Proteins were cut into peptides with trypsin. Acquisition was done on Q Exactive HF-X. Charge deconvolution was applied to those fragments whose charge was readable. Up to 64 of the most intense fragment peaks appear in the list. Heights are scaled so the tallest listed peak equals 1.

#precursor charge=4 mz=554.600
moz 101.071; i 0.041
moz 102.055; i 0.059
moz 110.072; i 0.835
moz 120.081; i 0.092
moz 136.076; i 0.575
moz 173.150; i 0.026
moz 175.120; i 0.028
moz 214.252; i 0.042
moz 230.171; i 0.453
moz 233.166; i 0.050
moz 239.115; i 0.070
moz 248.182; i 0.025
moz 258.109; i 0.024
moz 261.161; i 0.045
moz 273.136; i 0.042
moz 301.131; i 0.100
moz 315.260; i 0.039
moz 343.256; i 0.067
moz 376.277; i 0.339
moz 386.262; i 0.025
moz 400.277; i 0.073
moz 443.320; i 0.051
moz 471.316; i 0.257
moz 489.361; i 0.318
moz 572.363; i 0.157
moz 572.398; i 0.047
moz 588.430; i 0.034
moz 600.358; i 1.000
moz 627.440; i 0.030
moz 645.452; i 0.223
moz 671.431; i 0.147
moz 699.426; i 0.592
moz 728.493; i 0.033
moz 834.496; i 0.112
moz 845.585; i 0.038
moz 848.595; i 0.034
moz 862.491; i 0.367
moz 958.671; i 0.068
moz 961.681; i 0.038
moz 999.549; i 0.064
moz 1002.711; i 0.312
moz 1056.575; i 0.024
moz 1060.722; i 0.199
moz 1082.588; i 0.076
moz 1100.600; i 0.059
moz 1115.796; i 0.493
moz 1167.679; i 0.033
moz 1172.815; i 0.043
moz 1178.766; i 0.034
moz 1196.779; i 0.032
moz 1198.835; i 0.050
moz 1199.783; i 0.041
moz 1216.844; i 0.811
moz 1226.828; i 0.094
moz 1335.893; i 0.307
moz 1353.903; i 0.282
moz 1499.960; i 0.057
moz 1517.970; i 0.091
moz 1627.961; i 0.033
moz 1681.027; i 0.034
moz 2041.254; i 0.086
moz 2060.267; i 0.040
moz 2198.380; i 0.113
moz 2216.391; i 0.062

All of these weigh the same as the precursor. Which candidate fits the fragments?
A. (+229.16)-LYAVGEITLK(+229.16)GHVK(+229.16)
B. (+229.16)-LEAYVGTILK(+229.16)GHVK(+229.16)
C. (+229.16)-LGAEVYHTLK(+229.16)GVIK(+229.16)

C, peptide (+229.16)-LGAEVYHTLK(+229.16)GVIK(+229.16). Matched ions (b and y): 4 for A, 4 for B and 17 for C.

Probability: 99%
Assignments: imm E = 102.06 | imm H = 110.07 | imm Y = 136.08 | intact tag = 230.17 | int(HT) = 239.12 | int(GAE) = 258.11 | int(YH-CO) = 273.14 | int(YH) = 301.13 | a(1) = 315.26 | b(1) = 343.26 | y(1) = 376.28 | b(2) = 400.28 | a(3) = 443.32 | b(3) = 471.32 | y(2) = 489.36 | a(4) = 572.36 | int(TLK(+229.16)) = 572.40 | y(3) = 588.43 | b(4) = 600.36 | y(4)-H2O = 627.44 | y(4) = 645.45 | a(5) = 671.43 | b(5) = 699.43 | a(6) = 834.50 | b(6) = 862.49 | b(7) = 999.55 | y(5) = 1002.71 | b(8)-H2O = 1082.59 | b(8) = 1100.60 | y(6) = 1115.80 | y(7)-H2O = 1198.84 | y(7) = 1216.84 | y(8)-H2O = 1335.89 | y(8) = 1353.90 | b(11) = 1627.96